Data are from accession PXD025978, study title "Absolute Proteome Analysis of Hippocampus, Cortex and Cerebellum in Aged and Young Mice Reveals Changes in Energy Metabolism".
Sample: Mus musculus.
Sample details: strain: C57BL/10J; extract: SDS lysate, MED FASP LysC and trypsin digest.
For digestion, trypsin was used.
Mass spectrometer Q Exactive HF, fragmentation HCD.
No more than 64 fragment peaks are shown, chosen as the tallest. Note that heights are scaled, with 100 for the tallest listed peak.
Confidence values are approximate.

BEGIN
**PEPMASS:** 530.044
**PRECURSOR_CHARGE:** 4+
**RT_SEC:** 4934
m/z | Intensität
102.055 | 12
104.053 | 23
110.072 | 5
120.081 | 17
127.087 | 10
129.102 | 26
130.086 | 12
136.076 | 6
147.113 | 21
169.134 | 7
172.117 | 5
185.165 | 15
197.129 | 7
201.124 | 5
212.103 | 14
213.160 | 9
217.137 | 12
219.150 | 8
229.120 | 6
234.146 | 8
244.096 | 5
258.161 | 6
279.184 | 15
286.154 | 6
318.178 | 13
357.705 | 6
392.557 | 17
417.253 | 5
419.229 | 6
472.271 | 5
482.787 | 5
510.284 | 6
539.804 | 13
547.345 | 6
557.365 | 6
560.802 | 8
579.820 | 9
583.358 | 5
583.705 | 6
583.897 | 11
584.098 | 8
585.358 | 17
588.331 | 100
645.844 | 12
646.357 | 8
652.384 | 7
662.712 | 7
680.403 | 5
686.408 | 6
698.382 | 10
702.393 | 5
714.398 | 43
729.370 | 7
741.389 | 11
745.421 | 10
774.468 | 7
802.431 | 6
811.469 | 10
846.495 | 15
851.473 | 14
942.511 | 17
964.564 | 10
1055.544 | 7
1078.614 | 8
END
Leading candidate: MIRALELDPNLYRIGQSK [secure]
Chemical formula: C93H157N27O27S
Calculated monoisotopic mass: 2116.1463 Da
Intensity explained: 61%
Cleavages seen: 12 of 17
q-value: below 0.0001
Organism: Mus musculus
Observed mass: 2116.147 Da
Order not fixed by the main ion series: I2-A4, Y12-I14, G15-Q16
Fragment matches:
m/z 588.33: y10++
m/z 714.40: b6
m/z 129.10: y1-H2O
m/z 104.05: imm M
m/z 147.11: y1
m/z 942.51: b8
m/z 392.56: y10+++
m/z 585.36: b5
m/z 212.10: int PN
m/z 851.47: y7
m/z 539.80: y9++
m/z 102.06: imm E
m/z 217.14: a2
m/z 645.84: y11++
m/z 130.09: y1-NH3
m/z 964.56: y8
m/z 579.82: y10-NH3++
m/z 234.15: y2
m/z 1078.61: y9
m/z 662.71: y17+++
m/z 686.41: a6
m/z 136.08: imm Y
m/z 557.37: a5
m/z 419.23: y4
m/z 229.12: int LD
m/z 357.71: b6++
m/z 201.12: int LD-CO
m/z 482.79: y8++
m/z 472.27: b4
m/z 702.39: y12++